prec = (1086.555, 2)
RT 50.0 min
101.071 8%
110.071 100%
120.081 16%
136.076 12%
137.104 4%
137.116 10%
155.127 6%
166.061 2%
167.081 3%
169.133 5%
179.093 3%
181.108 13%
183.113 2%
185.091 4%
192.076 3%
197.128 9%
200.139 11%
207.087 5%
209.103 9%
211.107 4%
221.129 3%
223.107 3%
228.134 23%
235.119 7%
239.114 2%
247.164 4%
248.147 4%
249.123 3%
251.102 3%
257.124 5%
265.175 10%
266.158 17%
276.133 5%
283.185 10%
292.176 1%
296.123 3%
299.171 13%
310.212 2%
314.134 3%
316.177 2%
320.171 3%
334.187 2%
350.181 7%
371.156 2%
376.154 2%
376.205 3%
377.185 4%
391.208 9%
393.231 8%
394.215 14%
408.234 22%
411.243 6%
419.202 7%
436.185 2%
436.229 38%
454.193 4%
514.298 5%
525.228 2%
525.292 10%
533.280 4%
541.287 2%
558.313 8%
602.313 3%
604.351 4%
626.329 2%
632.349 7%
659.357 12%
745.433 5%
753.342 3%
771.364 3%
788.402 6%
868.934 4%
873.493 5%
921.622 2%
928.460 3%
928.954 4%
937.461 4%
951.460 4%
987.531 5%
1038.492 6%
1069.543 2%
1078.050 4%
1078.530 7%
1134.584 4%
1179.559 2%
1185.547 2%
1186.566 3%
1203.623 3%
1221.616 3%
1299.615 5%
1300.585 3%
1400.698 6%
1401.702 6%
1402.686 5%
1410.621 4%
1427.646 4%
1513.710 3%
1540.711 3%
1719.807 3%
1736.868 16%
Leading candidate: NLAHPVIQNFSYETFQQK[Label:13C(6)15N(2)]
Est. probability: 99%
Modifications: a heavy SILAC label on K18; Chemical formula: C93[13C]6H146N24[15N]2O29; Theoretical neutral mass: 2171.0891 Da; Explained intensity: 78%; Protein match: Telomeric repeat-binding factor 2 (TERF2, Q15554); Location: 245-262; Species: Homo sapiens
Fragment matches: [(110.07, "immonium H"), (436.23, "b4"), (228.13, "b2"), (408.23, "a4"), (266.16, "y2-17"), (120.08, "immonium F"), (1736.87, "y14"), (394.22, "y3-17"), (181.11, "internal AH-28"), (299.17, "b3"), (659.36, "y5"), (136.08, "immonium Y"), (200.14, "a2"), (137.12, "y1-18"), (283.19, "y2"), (265.18, "y2-18"), (197.13, "internal PV"), (209.10, "internal AH"), (101.07, "immonium Q"), (393.23, "y3-18"), (558.31, "y4"), (235.12, "internal HP"), (632.35, "b6"), (419.20, "b4-17"), (1038.49, "y8"), (411.24, "y3"), (155.13, "y1"), (788.40, "y6"), (745.43, "b7"), (1299.62, "y10"), (276.13, "internal FQ"), (169.13, "internal PV-28"), (873.49, "b8"), (987.53, "b9"), (257.12, "internal QQ"), (533.28, "b5"), (1078.05, "precursor-17^2+"), (951.46, "y7"), (211.11, "b2-17"), (1427.65, "y11"), (928.95, "y15-17^2+"), (1134.58, "b10"), (868.93, "y14^2+"), (1410.62, "y11-17"), (604.35, "a6"), (937.46, "y15^2+"), (771.36, "y6-17"), (249.12, "internal TF"), (223.11, "internal SY-28"), (602.31, "b11-18^2+"), (221.13, "internal TF-28"), (1203.62, "b11-18"), (928.46, "y15-18^2+"), (251.10, "internal SY"), (1221.62, "b11"), (310.21, "internal PVI"), (334.19, "internal HPV"), (1185.55, "y9"), (541.29, "y4-17")]

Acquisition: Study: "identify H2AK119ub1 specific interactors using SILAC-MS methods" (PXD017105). Sample organism: Homo sapiens. Peptides were generated by digestion with trypsin. Spectra were recorded on Q Exactive using HCD fragmentation.